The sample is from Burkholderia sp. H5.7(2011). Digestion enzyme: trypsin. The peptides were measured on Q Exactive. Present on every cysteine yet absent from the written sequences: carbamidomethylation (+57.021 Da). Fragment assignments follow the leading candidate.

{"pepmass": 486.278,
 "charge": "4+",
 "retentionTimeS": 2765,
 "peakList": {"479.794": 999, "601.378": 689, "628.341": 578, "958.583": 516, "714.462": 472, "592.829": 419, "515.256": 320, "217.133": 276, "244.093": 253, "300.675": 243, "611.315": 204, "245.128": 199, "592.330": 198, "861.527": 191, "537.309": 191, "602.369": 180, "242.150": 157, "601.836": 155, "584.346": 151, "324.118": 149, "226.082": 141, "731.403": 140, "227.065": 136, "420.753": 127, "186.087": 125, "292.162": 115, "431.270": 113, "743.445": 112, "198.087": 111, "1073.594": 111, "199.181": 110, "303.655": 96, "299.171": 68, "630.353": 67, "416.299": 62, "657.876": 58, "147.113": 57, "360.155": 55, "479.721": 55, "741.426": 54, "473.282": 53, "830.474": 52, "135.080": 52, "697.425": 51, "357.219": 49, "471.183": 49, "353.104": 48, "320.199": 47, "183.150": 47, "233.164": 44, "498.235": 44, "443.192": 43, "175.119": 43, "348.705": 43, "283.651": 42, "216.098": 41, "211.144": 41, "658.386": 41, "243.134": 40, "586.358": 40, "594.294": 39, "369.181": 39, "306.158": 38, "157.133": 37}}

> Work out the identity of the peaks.
147.113: y1, 416.299: y3, 601.378: y5, 714.462: y6, 861.527: y7, 431.270: y7^2, 958.583: y8, 479.794: y8^2, 320.199: y8^3, 537.309: y9^2, 657.876: y11^2, 515.256: b5, 628.341: b6, 741.426: b7, 584.346: y5-NH3, 592.330: y10-H2O^2, 592.829: y10-NH3^2, 498.235: b5-NH3, 611.315: b6-NH3, 306.158: b6-NH3^2, 186.087: int(GQ), 216.098: int(QD-CO), 217.133: int(PF-CO), 242.150: int(QL), 244.093: int(QD), 245.128: int(PF), 299.171: int(GQL), 360.155: int(DPF)

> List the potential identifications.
{"SNKGQLLQDPFLNALRK": 0.99}

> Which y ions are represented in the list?
y1, y3, y5, y6, y7, y8, y9 and y11.

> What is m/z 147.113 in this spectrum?
The peak at m/z 147.113 is the ion y1, which here means the last residue (K), charge 1+.

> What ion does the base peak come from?
m/z 479.794 is assigned as y8^2, that is, the last 8 residues (PFLNALRK), charge 2+.